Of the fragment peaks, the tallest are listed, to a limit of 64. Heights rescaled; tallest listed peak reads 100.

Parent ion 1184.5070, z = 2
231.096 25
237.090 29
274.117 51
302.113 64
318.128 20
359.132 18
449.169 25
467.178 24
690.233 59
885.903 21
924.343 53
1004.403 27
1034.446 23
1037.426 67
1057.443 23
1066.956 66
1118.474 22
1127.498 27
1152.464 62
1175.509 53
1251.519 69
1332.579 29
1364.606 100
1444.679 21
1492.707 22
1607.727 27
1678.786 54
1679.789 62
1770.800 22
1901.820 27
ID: DWGDDTPHLDVLKDYMTESM
Confidence: confident
Precursor mass error: -1.7 ppm
Explained intensity: 88%
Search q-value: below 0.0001
Precursor neutral mass: 2366.999 Da
Order not fixed by the main ion series: D1-W2, D4-T6, P7-H8, T17-E18, S19-M20
Explained peaks:
* 237.090 = y2
* 467.178 = y4
* 1004.403 = y8
* 1444.679 = y12
* 1678.786 = y14
* 302.113 = b2
* 359.132 = b3
* 690.233 = b6
* 924.343 = b8
* 1037.426 = b9
* 1152.464 = b10
* 1251.519 = b11
* 1364.606 = b12
* 1492.707 = b13
* 1607.727 = b14
* 1770.800 = b15
* 885.903 = b15++
* 1901.820 = b16
* 449.169 = y4-H2O
* 1118.474 = y19-NH3++
* 1057.443 = b18-H2O++
* 274.117 = a2
* 1175.509 = parent-H2O++
* 231.096 = TE internal
* 318.128 = TES internal
* 1679.789 = y14 13C

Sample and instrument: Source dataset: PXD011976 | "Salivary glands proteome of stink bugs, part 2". The sample was taken from Nezara viridula. Sample details: material: salivary glands; sex and stage: mature female; extract: soluble protein extract, trypsin digest. Protease used: trypsin. For these measurements the instrument was Q Exactive Plus.